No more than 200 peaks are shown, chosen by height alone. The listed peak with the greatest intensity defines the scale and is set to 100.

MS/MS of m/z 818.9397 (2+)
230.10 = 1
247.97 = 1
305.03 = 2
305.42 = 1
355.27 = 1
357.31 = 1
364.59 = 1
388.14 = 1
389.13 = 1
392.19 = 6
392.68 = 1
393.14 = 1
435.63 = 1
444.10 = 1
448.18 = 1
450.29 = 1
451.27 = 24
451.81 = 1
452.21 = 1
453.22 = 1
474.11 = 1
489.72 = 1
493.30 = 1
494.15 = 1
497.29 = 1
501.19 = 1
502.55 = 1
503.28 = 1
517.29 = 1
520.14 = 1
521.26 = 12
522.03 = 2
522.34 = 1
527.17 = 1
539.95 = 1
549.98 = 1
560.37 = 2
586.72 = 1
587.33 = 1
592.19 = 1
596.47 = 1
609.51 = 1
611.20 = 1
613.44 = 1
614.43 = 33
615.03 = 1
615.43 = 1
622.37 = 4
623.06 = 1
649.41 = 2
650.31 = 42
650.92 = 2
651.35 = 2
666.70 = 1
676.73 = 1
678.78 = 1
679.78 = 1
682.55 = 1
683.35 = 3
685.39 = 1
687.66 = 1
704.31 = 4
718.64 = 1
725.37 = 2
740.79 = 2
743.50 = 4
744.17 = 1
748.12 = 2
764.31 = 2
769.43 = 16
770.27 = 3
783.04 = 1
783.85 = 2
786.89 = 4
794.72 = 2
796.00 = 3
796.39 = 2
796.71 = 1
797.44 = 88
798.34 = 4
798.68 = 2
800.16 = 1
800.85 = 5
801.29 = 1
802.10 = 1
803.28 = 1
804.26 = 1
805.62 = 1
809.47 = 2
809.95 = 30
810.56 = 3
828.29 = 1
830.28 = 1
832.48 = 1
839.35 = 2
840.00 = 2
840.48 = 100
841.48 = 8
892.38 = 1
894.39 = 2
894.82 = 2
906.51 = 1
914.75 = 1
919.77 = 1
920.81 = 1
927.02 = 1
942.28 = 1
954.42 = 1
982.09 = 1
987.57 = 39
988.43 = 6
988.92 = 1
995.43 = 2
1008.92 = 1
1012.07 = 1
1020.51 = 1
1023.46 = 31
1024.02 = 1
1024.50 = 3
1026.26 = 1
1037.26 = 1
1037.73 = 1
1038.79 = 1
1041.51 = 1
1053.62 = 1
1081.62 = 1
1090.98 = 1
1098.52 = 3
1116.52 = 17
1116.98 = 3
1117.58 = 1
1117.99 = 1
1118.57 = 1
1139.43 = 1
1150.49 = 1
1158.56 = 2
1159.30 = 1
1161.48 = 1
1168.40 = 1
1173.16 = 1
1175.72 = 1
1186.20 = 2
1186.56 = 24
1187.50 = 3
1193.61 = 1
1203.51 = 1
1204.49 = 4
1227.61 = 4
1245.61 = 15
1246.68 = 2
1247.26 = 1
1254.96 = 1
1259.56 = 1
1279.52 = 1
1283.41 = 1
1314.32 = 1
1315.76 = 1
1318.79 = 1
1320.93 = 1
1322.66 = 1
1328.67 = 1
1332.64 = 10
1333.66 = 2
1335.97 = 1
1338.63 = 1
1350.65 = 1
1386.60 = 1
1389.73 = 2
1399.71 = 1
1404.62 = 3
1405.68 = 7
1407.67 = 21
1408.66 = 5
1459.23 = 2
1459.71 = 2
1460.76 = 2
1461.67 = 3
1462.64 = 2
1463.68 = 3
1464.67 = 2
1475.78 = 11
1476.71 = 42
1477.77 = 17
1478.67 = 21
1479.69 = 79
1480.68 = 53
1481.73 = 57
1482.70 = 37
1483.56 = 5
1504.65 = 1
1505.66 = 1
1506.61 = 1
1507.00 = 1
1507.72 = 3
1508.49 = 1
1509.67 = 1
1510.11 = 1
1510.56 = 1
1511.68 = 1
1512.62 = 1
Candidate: [TMTpro]-SEEFPEYK[TMTpro] 0.99
Modified residues: a TMTpro tag on the N-terminus and a TMTpro tag on K8
Molecular formula: C63[13C]14H115N11[15N]4O23
Theoretical neutral mass: 1635.8641 Da
Explained intensity: 49%
Bonds covered: 7 of 7
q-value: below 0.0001
From protein: DNA polymerase I (polA, A0A291Q672)
Position in protein: 88-95
Stretches of unproven order: none
What each peak is:
840.48 → y4+
797.44 → b4+
650.31 → b3+
987.57 → y5+
614.43 → y2+
1023.46 → b6+
809.95 → prec-H2O++
1186.56 → b7+
451.27 → y1+
1116.52 → y6+
769.43 → a4+
1245.61 → y7+
521.26 → b2+
841.48 → y4+ isotope
988.43 → y5+ isotope
392.19 → b1+
622.37 → a3+
743.50 → y3+
798.34 → b4+ isotope
1227.61 → y7-H2O+
1187.50 → b7+ isotope
1098.52 → y6-H2O+
894.39 → b5+
1246.68 → y7+ isotope
1158.56 → a7+
995.43 → a6+

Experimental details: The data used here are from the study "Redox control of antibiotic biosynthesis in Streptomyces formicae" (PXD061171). The sample analysed here came from Streptomyces formicae. Digestion enzyme: trypsin. MS/MS on Orbitrap Eclipse, fragmentation by CID. Fragment tolerance: 0.5 m/z.